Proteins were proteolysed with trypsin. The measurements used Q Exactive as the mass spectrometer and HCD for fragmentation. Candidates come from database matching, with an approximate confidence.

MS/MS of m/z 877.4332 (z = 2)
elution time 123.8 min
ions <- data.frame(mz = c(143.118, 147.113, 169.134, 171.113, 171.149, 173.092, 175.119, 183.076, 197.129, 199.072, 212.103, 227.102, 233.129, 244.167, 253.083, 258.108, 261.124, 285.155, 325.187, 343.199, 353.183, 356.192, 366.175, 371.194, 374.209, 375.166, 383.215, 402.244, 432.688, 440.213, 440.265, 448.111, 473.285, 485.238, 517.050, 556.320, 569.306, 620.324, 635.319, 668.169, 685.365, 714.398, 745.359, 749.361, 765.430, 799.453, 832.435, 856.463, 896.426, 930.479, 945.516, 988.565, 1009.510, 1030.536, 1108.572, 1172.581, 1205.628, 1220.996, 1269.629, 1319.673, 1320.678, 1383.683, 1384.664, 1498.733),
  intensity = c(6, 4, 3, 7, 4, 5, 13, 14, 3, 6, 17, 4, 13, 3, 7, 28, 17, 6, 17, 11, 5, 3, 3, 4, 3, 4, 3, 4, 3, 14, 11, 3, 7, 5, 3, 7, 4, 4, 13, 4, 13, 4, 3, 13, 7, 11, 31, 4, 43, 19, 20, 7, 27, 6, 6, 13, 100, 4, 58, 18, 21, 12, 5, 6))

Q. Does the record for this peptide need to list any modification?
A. Yes. What should be reported: oxidation on M11.

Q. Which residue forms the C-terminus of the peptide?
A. The residue is arginine (R).

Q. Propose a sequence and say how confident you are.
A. EAGLNPYLFEM(+15.99)ANIR - high

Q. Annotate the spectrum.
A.
- 173.092: a2
- 175.119: y1
- 183.076: b2-H2O
- 258.108: b3
- 285.155: internal-GLN
- 325.187: internal-LNP
- 343.199: a4
- 353.183: b4-H2O
- 356.192: internal-AGLN
- 371.194: b4
- 374.209: internal-PYL
- 375.166: internal-NPY
- 402.244: y3
- 440.213: y7-NH3++
- 473.285: y4
- 485.238: b5
- 556.320: y5-CH4SO
- 620.324: y5
- 635.319: y10++
- 685.365: y6-CH4SO
- 745.359: b7
- 749.361: y6
- 832.435: y7-CH4SO
- 896.426: y7
- 945.516: y8-CH4SO
- 1009.510: y8
- 1172.581: y9
- 1205.628: y10-CH4SO
- 1269.629: y10
- 1319.673: y11-CH4SO
- 1320.678: y11-CH4SO isotope
- 1383.683: y11

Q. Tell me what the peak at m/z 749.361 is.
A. The ion observed at m/z 749.361 is y6. It represents the last 6 residues (EMANIR), charge 1+.

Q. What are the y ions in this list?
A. y1, y3, y4, y5, y6, y7, y8, y9, y10 and y11.